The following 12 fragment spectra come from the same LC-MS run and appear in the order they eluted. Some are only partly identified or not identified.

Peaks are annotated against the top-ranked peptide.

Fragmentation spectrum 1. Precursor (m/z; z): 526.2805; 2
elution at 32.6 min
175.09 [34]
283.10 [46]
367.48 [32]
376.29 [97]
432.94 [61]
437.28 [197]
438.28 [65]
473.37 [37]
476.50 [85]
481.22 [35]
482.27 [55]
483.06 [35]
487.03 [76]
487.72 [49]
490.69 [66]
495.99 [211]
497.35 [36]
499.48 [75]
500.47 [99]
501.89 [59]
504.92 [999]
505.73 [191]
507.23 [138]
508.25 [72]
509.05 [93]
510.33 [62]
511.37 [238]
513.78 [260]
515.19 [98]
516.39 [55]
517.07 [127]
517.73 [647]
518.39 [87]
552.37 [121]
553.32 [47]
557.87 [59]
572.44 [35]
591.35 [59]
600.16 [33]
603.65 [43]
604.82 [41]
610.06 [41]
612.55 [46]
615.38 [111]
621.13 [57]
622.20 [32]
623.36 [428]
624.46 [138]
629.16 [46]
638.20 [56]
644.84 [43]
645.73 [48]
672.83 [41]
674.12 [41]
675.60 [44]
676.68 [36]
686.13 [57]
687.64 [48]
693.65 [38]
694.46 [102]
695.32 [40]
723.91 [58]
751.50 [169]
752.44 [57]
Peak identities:
175.09 y1
437.28 y3
552.37 y4
623.36 y5
751.50 y6
376.29 y6²⁺
476.50 y8²⁺
500.47 b5
615.38 b6
482.27 b5-H2O
517.73 precursor-H2O²⁺
438.28 y3 13C
553.32 y4 13C
624.46 y5 13C
752.44 y6 13C
Top candidate: (carb)-GSLKADYVR (80%); alternatively something unlisted (20%)

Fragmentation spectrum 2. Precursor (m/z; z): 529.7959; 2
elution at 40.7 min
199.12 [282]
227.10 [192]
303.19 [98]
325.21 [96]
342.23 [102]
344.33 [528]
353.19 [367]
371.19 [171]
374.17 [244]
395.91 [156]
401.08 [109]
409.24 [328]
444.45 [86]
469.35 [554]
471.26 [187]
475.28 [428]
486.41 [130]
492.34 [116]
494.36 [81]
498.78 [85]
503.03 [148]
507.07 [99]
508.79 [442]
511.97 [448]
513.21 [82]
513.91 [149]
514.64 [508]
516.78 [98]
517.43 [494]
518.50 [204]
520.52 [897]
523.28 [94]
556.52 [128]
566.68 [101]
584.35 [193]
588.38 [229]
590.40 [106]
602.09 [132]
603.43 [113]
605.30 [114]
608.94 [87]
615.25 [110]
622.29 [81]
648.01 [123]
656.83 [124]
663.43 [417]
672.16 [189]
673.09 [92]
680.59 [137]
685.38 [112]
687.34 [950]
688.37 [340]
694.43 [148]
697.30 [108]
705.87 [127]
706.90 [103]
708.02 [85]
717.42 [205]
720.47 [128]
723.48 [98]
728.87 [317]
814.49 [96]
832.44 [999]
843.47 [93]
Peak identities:
303.19 y2
374.17 y3
475.28 y4
588.38 y5
717.42 y6
832.44 y7
227.10 b2
342.23 b3
471.26 b4
584.35 b5
685.38 b6
325.21 b3-NH3
199.12 a2
520.52 precursor-H2O²⁺
Top candidate: LIN(deam)ELTAQR (99%)
Chemical formula: C45H79N13O16 | Share of listed intensity explained: 30%

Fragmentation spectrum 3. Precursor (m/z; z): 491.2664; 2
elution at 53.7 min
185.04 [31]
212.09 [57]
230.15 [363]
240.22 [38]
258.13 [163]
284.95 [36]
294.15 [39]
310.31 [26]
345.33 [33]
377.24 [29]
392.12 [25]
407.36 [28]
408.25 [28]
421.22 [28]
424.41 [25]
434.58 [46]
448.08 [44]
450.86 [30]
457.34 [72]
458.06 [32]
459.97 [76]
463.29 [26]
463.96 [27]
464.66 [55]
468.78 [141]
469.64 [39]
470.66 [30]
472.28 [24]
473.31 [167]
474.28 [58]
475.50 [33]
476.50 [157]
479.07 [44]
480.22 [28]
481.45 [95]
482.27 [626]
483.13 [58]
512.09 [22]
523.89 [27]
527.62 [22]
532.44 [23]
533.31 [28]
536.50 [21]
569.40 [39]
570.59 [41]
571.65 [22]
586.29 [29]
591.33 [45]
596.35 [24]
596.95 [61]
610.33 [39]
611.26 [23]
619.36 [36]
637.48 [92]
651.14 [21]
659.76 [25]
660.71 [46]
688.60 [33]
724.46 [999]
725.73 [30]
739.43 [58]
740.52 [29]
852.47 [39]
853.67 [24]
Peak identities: none made
Top candidate: unidentified

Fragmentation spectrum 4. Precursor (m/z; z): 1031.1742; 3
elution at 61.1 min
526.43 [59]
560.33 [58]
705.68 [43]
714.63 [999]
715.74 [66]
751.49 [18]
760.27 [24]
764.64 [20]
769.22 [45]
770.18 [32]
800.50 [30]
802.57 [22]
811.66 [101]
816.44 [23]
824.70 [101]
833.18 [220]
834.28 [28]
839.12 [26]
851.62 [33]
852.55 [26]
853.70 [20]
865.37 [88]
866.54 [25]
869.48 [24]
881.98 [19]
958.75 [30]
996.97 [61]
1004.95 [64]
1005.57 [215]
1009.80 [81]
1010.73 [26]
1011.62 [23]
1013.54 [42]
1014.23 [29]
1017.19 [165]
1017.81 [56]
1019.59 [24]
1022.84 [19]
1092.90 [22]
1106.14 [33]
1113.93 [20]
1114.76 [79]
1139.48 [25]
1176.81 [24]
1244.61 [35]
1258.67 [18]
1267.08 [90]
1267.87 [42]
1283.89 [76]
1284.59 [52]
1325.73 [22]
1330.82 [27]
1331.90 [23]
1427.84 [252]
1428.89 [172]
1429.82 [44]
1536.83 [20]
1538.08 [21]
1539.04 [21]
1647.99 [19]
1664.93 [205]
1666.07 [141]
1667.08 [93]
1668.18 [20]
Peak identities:
560.33 y5
764.64 y7
851.62 y8
1176.81 y11
1330.82 y13
1427.84 y14
714.63 y14²⁺
1283.89 y24²⁺
526.43 b4
751.49 b6
865.37 b7
1536.83 b13
1664.93 b14
833.18 b14²⁺
958.75 b17²⁺
1267.08 b23²⁺
866.54 b7 13C
1331.90 y13 13C
1428.89 y14 13C
1666.07 b14 13C
Top candidate: HFIQPQNPC(cam)GSR(cit)LQPPGPEVSGFPSQTK (50%); alternatively HFIQPQN(deam)PC(cam)GSRLQPPGPEVSGFPSQTK (20%); alternatively HFIQPQNPC(cam)GSRLQ(deam)PPGPEVSGFPSQTK (10%); alternatively something unlisted (20%)
Positional isomers that this scan does not fully resolve.

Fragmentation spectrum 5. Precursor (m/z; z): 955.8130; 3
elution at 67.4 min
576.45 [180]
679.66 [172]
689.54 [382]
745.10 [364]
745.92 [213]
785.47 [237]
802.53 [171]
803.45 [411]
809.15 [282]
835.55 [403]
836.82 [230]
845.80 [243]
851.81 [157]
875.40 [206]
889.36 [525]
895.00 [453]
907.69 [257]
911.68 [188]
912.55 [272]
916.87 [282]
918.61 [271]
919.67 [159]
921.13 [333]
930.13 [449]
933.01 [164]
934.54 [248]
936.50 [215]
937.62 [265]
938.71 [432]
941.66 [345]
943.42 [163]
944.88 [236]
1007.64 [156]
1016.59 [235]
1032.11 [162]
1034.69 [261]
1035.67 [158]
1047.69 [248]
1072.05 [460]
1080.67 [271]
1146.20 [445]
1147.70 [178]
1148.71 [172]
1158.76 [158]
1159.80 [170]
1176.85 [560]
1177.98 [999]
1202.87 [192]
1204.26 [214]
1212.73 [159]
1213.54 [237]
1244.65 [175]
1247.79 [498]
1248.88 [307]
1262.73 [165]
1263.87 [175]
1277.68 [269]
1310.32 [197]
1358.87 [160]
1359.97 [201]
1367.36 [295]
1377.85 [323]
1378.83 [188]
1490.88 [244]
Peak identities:
576.45 y5
803.45 y7
918.61 y8
1047.69 y9
1176.85 y10
1247.79 y11
745.10 y13²⁺
916.87 y16²⁺
835.55 b7
1034.69 b9
1147.70 b10
1262.73 b11
1377.85 b12
689.54 b12²⁺
1490.88 b13
845.80 b15²⁺
1032.11 b18²⁺
1202.87 b21²⁺
1158.76 y10-H2O
1159.80 y10-NH3
802.53 y14²⁺ or b21³⁺
919.67 y8 13C
1035.67 b9 13C
1378.83 b12 13C
Top candidate: (cam)-ALQEAHQQALDDLQAEEDKVNTLTK (45%); alternatively ALQEAH(cam)QQALDDLQAEEDKVNTLTK (15%); alternatively ALQE(cam)AHQQALDDLQAEEDKVNTLTK (10%); alternatively something unlisted (30%)
Positional isomers that this scan does not fully resolve.

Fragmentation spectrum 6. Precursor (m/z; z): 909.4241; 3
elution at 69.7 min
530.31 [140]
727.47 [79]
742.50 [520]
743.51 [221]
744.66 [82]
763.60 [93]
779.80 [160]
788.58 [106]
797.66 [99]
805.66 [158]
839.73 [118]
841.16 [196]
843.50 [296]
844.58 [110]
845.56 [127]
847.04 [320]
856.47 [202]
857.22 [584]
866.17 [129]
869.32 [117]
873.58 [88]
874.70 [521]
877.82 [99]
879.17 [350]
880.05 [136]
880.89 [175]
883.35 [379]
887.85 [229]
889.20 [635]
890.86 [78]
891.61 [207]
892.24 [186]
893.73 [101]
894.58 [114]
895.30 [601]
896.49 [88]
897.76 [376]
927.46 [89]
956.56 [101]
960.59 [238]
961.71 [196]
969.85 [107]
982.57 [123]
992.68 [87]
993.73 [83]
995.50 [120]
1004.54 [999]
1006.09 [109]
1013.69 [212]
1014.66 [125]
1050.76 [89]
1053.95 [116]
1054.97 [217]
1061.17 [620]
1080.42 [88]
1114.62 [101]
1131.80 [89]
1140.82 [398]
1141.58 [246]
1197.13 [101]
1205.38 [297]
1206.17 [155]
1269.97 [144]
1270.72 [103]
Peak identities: none made
Top candidate: unidentified

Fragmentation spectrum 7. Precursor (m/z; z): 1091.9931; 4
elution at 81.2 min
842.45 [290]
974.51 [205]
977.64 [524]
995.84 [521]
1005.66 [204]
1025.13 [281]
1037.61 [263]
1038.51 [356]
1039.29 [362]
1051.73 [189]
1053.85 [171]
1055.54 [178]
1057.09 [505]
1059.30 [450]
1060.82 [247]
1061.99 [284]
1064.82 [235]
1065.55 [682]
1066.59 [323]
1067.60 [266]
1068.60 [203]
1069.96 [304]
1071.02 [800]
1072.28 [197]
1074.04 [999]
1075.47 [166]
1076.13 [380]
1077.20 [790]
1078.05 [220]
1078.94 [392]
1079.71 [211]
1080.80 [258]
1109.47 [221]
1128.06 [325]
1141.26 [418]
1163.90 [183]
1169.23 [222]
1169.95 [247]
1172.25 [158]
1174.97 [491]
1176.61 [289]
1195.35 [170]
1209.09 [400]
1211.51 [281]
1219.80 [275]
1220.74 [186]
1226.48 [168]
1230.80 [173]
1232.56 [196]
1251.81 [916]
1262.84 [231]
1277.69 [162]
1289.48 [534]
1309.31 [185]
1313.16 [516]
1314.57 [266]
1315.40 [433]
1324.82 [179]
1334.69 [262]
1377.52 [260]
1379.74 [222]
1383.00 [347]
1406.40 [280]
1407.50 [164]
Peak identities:
842.45 y8
1005.66 y9
1169.23 y22²⁺
1232.56 y12-H2O
995.84 y28³⁺ or b27³⁺
1379.74 y13 or b12
Top candidate: NLHM(ox)EQAPVDLDQPTSSFHVGTC(cam)FANAESGTYFDGTGFAK as its M+2 isotope (15%); alternatively NLHMEQAPVDLDQP(ox)TSSFHVGTC(cam)FANAESGTYFDGTGFAK as its M+2 isotope (10%); alternatively NLHMEQAP(ox)VDLDQPTSSFHVGTC(cam)FANAESGTYFDGTGFAK as its M+2 isotope (10%); alternatively something unlisted (65%)
Positional isomers that this scan does not fully resolve.

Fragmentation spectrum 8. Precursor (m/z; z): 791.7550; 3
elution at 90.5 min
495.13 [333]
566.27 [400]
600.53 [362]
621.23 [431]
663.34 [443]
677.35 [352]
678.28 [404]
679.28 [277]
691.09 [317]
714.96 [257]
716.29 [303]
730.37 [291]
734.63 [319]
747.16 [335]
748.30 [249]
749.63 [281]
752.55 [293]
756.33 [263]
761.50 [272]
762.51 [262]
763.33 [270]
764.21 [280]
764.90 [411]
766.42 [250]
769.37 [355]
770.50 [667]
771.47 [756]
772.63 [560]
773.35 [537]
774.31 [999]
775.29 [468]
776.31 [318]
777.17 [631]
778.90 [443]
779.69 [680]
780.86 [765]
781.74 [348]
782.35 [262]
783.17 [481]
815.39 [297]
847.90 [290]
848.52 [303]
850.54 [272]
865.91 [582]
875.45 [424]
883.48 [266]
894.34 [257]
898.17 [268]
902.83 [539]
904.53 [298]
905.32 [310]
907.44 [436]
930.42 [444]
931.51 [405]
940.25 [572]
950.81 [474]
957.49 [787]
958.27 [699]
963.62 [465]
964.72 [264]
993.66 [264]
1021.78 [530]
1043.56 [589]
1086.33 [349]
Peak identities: none made
Top candidate: no reliable match

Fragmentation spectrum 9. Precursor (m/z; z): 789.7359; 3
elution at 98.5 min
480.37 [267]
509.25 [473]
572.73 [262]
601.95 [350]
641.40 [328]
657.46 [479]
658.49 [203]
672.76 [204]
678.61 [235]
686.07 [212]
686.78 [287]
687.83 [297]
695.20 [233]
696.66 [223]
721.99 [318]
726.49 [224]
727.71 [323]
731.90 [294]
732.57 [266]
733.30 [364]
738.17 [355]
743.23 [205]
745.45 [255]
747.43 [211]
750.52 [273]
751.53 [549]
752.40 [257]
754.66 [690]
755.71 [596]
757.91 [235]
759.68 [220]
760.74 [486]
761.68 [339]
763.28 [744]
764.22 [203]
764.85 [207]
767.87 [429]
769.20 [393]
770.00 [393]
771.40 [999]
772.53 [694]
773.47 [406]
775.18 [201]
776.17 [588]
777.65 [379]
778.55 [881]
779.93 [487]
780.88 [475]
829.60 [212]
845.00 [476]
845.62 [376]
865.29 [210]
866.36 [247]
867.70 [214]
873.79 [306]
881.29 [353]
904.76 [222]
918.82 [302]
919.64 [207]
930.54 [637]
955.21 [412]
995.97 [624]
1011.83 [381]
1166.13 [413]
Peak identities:
509.25 y4
751.53 y6
866.36 y7
726.49 y12²⁺
770.00 y13²⁺
829.60 b7
873.79 b15²⁺
1011.83 b17²⁺
752.40 y6 13C
Top candidate: SVTKLEK(carb)SIDDLEDELYAQK (80%); alternatively (carb)-SVTKLEKSIDDLEDELYAQK (5%); alternatively something unlisted (15%)
Positional isomers that this scan does not fully resolve.
Protein match: Tropomyosin alpha-1 chain (Tpm1, P58771)

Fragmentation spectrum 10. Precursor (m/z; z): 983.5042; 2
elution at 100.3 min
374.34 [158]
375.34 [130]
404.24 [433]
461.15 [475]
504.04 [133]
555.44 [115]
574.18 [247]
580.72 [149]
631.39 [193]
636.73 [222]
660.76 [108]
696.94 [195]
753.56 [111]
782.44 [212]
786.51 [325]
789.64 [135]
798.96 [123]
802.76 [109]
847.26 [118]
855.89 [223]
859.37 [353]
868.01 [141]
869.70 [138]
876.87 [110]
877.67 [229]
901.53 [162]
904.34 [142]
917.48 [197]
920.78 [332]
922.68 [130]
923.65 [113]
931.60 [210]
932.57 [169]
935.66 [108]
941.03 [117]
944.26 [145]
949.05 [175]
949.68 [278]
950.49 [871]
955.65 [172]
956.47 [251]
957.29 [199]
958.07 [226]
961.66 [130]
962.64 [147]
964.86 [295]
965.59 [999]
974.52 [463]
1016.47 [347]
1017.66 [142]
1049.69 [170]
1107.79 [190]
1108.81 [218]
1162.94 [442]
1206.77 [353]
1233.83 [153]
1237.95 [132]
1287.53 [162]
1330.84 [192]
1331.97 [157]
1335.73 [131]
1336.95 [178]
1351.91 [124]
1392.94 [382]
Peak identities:
374.34 y4
877.67 y8
1107.79 y10
1206.77 y11
1335.73 y12
1392.94 y13
696.94 y13²⁺
753.56 y14²⁺
404.24 b3
461.15 b4
574.18 b5
631.39 b6
859.37 b8
1330.84 b12
956.47 b9-H2O
1331.97 b12 13C
Top candidate: C(pyrocam)LFGLGEVDDKIYVVAGK (70%); alternatively something unlisted (30%)

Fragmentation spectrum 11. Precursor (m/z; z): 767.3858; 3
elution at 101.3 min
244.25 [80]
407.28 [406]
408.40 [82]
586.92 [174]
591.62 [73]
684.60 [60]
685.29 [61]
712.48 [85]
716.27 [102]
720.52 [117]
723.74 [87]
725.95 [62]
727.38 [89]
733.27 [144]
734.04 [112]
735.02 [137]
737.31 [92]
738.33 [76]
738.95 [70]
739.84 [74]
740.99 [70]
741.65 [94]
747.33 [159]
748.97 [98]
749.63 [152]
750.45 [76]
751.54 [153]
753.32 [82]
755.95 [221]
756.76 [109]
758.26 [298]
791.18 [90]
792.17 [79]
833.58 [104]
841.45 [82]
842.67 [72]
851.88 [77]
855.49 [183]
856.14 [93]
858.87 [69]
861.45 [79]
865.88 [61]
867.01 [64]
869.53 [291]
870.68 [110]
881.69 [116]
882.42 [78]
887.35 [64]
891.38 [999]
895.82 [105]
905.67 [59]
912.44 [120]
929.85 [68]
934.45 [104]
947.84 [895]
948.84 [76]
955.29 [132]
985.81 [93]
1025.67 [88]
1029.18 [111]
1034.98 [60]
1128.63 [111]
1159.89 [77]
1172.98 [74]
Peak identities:
244.25 y2
407.28 y3
720.52 y6
833.58 y7
586.92 y10²⁺
685.29 b5
869.53 b7
1128.63 b10
791.18 b14²⁺
855.49 b15²⁺
891.38 b16²⁺
947.84 b17²⁺
1029.18 b18²⁺
408.40 y3 13C
870.68 b7 13C
Top candidate: (cam)-SPWEQAIGSDPELLEALYPK (30%); alternatively SPWE(cam)QAIGSDPELLEALYPK (10%); alternatively something unlisted (60%)
Positional isomers that this scan does not fully resolve.

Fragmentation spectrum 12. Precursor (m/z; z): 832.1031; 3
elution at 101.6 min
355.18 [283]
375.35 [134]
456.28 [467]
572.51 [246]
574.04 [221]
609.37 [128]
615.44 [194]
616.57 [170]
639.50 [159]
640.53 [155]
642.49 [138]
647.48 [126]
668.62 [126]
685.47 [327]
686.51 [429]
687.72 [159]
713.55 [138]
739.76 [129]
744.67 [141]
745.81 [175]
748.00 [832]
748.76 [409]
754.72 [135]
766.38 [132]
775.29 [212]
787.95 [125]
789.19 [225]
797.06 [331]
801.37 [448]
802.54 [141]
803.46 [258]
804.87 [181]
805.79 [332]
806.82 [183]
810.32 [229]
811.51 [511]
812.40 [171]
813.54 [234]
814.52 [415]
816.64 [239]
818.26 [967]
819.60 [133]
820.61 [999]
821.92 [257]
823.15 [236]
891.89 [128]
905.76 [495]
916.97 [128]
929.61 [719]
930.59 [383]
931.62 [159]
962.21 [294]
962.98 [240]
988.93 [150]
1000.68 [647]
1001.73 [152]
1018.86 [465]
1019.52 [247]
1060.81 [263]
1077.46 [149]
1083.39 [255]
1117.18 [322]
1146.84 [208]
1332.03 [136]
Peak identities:
615.44 y6
686.51 y7
801.37 y8
929.61 y10
1000.68 y11
639.50 y13²⁺
804.87 y16²⁺
905.76 y18²⁺
962.21 y19²⁺
1018.86 y20²⁺
789.19 y23³⁺
572.51 b5
685.47 b6
1146.84 b10
609.37 b11²⁺
1332.03 b12
748.00 b13²⁺
574.04 b10²⁺ or y12-NH3²⁺
802.54 y8 13C
930.59 y10 13C
1001.73 y11 13C
Top candidate: (carb)-SSLKLLSNLFANYAGADAPADKGK (60%); alternatively SSLK(carb)LLSNLFANYAGADAPADKGK (20%); alternatively something unlisted (20%)
Positional isomers that this scan does not fully resolve.

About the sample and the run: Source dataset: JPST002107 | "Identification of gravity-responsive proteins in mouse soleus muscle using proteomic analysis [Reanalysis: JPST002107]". The biological source of the sample is Mus musculus. Soleus muscle proteins, apparently split into soluble and insoluble fractions, tryptic digestion, LC-MS/MS data-dependent acquisition on LTQ Orbitrap Elite; Mascot search against UniProt, 1% FDR; label-free quantification in Progenesis. Sample conditions: strain: C57BL/6J; material: soleus muscle; treatment: hindlimb unloading. Proteins were proteolysed with trypsin. Instrument | LTQ Orbitrap Elite. MS2 resolution: low (0.5 m/z tolerance).